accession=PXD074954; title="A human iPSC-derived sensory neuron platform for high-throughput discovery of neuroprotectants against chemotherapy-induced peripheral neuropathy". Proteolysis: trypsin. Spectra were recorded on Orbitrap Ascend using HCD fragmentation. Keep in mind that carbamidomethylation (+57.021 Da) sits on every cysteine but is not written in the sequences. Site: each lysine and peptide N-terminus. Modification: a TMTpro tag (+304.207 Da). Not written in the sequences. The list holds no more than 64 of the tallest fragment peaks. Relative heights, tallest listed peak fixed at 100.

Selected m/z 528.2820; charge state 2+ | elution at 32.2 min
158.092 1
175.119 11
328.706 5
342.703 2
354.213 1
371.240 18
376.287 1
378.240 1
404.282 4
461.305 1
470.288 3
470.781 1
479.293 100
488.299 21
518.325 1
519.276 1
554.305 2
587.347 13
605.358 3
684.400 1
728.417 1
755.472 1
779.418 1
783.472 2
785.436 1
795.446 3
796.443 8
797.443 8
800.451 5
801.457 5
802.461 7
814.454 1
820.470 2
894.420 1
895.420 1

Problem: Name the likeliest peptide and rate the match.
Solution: VGGS(+79.97)PVR
Conf.: firm, 99%

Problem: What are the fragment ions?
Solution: 158.092 (y1-NH3) | 175.119 (y1) | 354.213 (y3-NH3) | 371.240 (y3) | 376.287 (a1) | 404.282 (b1) | 461.305 (b2) | 479.293 (precursor-H3PO4(2+)) | 518.325 (b3) | 519.276 (precursor-H2O(2+)) | 554.305 (y6-H3PO4) | 587.347 (b4-H3PO4) | 684.400 (b5-H3PO4) | 783.472 (b6-H3PO4)

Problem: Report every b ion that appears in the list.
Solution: b1, b2 and b3.

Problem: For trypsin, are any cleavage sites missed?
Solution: No missed cleavages.

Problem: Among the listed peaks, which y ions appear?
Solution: y1 and y3.

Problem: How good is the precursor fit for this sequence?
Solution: Error -0.2 ppm vs. calculated m/z 528.2821.